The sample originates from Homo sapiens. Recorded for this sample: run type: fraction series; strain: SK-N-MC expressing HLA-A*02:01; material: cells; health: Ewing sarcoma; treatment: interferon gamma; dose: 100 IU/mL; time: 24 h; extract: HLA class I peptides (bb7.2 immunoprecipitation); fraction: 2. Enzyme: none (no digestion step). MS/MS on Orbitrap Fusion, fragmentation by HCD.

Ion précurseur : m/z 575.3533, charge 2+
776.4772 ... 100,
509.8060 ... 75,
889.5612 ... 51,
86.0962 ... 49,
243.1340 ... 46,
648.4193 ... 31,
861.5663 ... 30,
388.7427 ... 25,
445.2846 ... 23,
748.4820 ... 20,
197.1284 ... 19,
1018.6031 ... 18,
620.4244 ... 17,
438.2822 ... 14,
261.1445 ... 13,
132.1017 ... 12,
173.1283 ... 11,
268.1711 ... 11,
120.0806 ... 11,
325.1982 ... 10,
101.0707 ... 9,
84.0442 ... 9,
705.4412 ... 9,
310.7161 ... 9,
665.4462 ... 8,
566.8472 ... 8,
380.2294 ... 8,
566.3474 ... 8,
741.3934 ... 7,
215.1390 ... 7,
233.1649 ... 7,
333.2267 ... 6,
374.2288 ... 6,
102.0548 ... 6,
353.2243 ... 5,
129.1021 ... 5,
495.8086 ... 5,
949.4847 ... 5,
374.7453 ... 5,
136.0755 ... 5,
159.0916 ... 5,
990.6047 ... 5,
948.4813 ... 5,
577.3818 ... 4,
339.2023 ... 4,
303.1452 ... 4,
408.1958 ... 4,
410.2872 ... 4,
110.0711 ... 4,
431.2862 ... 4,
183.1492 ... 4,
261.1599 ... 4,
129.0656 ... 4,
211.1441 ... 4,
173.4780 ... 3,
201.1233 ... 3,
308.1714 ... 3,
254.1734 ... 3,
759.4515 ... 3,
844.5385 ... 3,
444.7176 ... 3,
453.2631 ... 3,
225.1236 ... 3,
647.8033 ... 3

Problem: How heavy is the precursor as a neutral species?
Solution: With 1.00728 as the proton mass, (m/z − 1.00728) × 2 = 1148.692 Da.

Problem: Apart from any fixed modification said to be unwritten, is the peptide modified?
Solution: No, none.

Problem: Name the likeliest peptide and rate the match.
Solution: APRLPLQIEI, 0.99

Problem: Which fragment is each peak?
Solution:
84.0442: imm E-H2O
86.0962: imm L/I
101.0707: imm Q
102.0548: imm E
132.1017: y1
183.1492: internal-LP-CO
211.1441: internal-LP
243.1340: y2-H2O
261.1445: y2
268.1711: b5 2+
308.1714: b3-NH3
325.1982: b3
339.2023: internal-PLQ
374.2288: y3
380.2294: b7-NH3 2+
388.7427: b7 2+
410.2872: a4
438.2822: b4
445.2846: b8 2+
509.8060: b9 2+
566.3474: precursor-H2O 2+
566.8472: precursor-H2O 2+ 13C
577.3818: internal-PRLPL
620.4244: a6
648.4193: b6
705.4412: internal-PRLPLQ
748.4820: a7
759.4515: b7-NH3
776.4772: b7
861.5663: a8
889.5612: b8
990.6047: a9
1018.6031: b9

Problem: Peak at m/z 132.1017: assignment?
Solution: The peak at m/z 132.1017 comes from y1, that is, the last residue (I), charge 1+.

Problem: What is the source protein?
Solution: Transmembrane protein 132B (TMEM132B, Q14DG7), residues 514 to 523.